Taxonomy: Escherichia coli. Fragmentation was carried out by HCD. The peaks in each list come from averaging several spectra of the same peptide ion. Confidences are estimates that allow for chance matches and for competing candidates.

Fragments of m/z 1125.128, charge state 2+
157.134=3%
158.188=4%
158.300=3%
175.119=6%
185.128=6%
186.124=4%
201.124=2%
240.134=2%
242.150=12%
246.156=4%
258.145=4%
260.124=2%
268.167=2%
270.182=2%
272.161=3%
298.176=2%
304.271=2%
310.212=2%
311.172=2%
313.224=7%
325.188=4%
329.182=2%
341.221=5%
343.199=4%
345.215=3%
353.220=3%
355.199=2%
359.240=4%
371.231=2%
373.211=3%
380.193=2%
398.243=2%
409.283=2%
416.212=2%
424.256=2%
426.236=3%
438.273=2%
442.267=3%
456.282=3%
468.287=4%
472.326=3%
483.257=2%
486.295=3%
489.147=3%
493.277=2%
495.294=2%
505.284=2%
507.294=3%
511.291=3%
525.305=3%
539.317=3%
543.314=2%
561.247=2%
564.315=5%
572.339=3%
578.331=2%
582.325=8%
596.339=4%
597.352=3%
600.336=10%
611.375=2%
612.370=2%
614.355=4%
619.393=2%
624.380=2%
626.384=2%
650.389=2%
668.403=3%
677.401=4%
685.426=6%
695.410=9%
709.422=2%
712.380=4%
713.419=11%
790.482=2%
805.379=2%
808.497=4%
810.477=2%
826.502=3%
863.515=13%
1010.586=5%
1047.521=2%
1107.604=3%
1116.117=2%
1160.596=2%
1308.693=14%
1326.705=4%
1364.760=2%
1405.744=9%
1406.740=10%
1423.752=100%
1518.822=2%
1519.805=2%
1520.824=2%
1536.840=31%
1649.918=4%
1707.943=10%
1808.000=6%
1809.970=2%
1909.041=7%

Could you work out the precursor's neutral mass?
It is 2248.241 Da, since (m/z − 1.00728) × 2 gives that value.

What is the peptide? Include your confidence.
ALGVTTGILPW[Oxidation]NFPFFLIAR
Confidence: near certain

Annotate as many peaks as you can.
y11 (1423.752), y12 (1536.840), y7 (863.515), b3 (242.150), b8 (713.419), y11-NH3 (1406.740), b7 (600.336), b8-H2O (695.410), b7-H2O (582.325), a4 (313.224), y16 (1909.041), y1 (175.119), b2 (185.128), a8 (685.426), y15 (1808.000), y8 (1010.586), b4 (341.221), y2 (246.156), y13 (1649.918), y11++ (712.380), b9-H2O (808.497), y3 (359.240), int. GVT (258.145), y10 (1326.705), a2 (157.134), int. TTGI (373.211), b5 (442.267), int. TGI (272.161), b9 (826.502), b6-H2O (525.305), a7 (572.339), y4 (472.326), int. GVT-H2O (240.134), y12-NH3 M+1 (1520.824), b6 (543.314), int. PW[Oxidation]NF (561.247), y12-NH3 (1519.805), prec-H2O++ (1116.117), b5-H2O (424.256), int. PFFL (505.284), int. LGVT (371.231), int. PW[Oxidation]NFPF (805.379), int. VT (201.124), y5 (619.393), int. LGV (270.182), int. TTG (260.124)

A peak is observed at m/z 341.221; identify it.
What appears at m/z 341.221 is b4, namely the first 4 residues (ALGV), charge 1+.

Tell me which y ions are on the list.
y1, y2, y3, y4, y5, y7, y8, y10, y11, y12, y13, y15 and y16.